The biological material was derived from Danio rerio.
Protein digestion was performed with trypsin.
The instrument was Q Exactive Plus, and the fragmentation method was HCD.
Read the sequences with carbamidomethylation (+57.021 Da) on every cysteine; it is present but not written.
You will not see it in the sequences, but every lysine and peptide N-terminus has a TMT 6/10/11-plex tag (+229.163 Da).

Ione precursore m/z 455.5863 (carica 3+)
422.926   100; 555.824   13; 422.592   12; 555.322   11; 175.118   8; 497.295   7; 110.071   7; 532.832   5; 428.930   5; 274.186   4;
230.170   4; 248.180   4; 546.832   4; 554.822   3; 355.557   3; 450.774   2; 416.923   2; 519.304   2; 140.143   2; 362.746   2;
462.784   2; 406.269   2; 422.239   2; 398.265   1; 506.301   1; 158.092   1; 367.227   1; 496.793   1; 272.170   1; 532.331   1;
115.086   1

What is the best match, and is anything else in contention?
HKAES[+79.9663]VR (prob. 0.99)

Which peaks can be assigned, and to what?
| m/z | ion |
|---|---|
| 175.118 | y1 |
| 274.186 | y2 |
| 367.227 | b1 |
| 362.746 | b2(2+) |
| 398.265 | b3(2+) |
| 462.784 | b4(2+) |
| 158.092 | y1-17 |
| 450.774 | y6-98(2+) |
| 497.295 | b5-98(2+) |
| 546.832 | b6-98(2+) |
| 422.926 | prec-98(3+) |
| 110.071 | imm(H) |
| 230.170 | whole tag |

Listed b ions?
b1, b2, b3 and b4.

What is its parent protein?
Na(+)/H(+) exchange regulatory cofactor NHE-RF2 isoform X1 (nherf2, A0A8M3B0F2), residues 335 to 341.